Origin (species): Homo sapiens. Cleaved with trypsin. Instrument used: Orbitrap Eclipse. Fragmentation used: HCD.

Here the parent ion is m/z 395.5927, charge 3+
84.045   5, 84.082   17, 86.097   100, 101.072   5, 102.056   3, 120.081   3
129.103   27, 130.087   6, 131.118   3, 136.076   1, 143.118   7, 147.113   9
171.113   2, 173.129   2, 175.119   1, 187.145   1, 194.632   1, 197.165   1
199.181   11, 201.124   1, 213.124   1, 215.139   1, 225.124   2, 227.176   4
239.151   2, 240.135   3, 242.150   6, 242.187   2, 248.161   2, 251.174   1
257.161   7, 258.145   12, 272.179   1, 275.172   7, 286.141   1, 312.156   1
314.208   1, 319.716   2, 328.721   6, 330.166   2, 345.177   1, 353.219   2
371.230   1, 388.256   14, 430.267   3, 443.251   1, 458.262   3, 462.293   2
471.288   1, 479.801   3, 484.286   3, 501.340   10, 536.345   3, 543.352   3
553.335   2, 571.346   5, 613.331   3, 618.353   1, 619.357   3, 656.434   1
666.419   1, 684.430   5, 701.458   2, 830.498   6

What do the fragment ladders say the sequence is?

The 3+ precursor at m/z 395.5927 corresponds to a neutral mass of 1183.756 Da.

The y ladder begins at 19.018 (water plus a proton) and is read from the C-terminus:
y1 147.113: +128.095 = K
y2 275.172: +128.059 = Q
y3 388.256: +113.084 = L/I
y4 501.340: +113.084 = L/I
y6 701.458: +200.118 = tentatively L/I + S, or T + V, order unknown
y7 830.498: +129.040 = E
Last y -> MH+ (whole peptide): 354.27 = unidentified residues

b series read N-terminus first; origin at a proton (1.007):
b2 227.176: +226.169 = possibly L/I + L/I
b(n) 571.346: +344.170 = unidentified residues
b(n) 684.430: +113.084 = L/I

Given the precursor mass, the b ion at 227.176 and the y ion at 830.498 break bonds that are 128.10 apart: K
Given the precursor mass, the b ion at 571.346 and the y ion at 701.458 break bonds that are 87.03 apart: S

So far the sequence reads [226.169 Da]KESLLLQK, with masses in place of the unread parts. Mass does not tell L from I, so L stands for either.

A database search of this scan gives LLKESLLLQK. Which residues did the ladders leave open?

LL weighs 226.168, for the gap of 226.169.
Whole peptide: calculated 1183.754 Da, measured 1183.756.

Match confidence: 99%
Peak annotations: 86.097 imm. L/I, 129.103 y1-H2O, 84.082 imm. K-NH3, 388.256 y3, 258.145 y2-NH3, 199.181 a2, 501.340 y4, 147.113 y1, 257.161 y2-H2O, 275.172 y2, 830.498 y7, 242.150 LQ internal, 130.087 y1-NH3, 101.072 imm. Q, 571.346 b5, 684.430 b6, 84.045 imm. E-H2O, 227.176 b2, 479.801 y8²⁺, 458.262 LKES internal, 536.345 y9²⁺, 102.056 imm. E, 543.352 a5, 701.458 y6, 242.187 LK internal, 553.335 b5-H2O, 330.166 ESL internal, 173.129 SL-CO internal, 666.419 b6-H2O, 251.174 y4²⁺, 371.230 y3-NH3, 312.156 ESL-H2O internal, 201.124 SL internal, 194.632 y3²⁺, 314.208 SLL internal, 656.434 a6, 345.177 KES internal, 471.288 y8-NH3²⁺, 443.251 ESLL internal